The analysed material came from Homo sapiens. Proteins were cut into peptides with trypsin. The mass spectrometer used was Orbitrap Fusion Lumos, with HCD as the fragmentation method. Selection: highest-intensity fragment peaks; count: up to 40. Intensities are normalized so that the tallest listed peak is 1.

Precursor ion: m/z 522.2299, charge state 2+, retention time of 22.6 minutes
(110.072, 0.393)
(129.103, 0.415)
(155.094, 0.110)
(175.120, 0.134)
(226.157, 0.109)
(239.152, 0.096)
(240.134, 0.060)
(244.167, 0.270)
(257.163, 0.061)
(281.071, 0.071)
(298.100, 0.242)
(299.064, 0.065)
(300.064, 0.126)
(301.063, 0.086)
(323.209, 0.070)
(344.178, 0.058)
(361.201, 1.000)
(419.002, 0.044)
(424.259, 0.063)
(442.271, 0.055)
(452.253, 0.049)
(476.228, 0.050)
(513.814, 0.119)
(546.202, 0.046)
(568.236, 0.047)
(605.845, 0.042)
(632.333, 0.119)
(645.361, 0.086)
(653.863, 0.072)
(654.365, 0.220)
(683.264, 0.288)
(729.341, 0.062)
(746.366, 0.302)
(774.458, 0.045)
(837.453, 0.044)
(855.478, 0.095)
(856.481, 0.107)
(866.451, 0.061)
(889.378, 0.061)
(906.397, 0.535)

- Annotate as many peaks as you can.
  y(1) +R 175.120, y(2) +W 361.201, y(3) +D 476.228, y(6) +NGV 746.366, y(7) +C(cam) 906.397, b(2) +HC(cam) 298.100, b(5) +NGV 568.236, b(6) +D 683.264, y(2)-NH3 344.178, y(6)-NH3 729.341, y(7)-NH3 889.378, imm(H) 110.072

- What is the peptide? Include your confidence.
  HC(cam)NGVDWR (firm, 99%)

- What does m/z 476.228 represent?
  Peak m/z 476.228 -> y(3): the last 3 residues (DWR), charge 1+.

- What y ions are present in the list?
  y1, y2, y3, y6 and y7.

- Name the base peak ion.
  The ion y(2) gives the peak at m/z 361.201; it corresponds to the last 2 residues (WR), charge 1+.